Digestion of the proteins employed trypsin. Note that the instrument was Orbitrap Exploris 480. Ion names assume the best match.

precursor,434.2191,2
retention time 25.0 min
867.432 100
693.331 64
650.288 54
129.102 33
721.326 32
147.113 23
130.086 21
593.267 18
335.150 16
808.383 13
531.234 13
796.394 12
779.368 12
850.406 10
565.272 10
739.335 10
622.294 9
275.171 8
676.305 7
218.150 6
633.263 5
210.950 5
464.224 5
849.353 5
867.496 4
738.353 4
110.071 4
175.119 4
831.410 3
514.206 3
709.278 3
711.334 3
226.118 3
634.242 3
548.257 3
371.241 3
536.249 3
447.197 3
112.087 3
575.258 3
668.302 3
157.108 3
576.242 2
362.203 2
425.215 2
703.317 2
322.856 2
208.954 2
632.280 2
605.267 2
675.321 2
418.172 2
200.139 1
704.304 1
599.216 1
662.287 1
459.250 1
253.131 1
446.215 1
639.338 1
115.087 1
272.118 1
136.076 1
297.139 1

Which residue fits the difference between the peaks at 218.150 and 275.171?
Here the gap is 57.021, a match for glycine (G) with its residue mass of 57.021.

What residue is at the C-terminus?
Lysine, symbol K.

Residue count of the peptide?
Residue count: 8.

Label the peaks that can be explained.
112.087 is imm(R-NH3), 129.102 is y1-H2O+, 130.086 is y1-NH3+, 136.076 is imm(Y), 147.113 is y1+, 200.139 is y2-H2O+, 218.150 is y2+, 275.171 is y3+, 297.139 is b5++, 425.215 is precursor-H2O++, 446.215 is b4-H2O+, 447.197 is b4-NH3+, 464.224 is b4+, 565.272 is a5+, 575.258 is b5-H2O+, 576.242 is b5-NH3+, 593.267 is b5+, 622.294 is a6+, 632.280 is b6-H2O+, 633.263 is b6-NH3+, 650.288 is b6+, 693.331 is a7+, 703.317 is b7-H2O+, 704.304 is b7-NH3+, 711.334 is y7+, 721.326 is b7+, 867.432 is precursor+

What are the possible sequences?
RYGSEGAK
Reliability: almost certain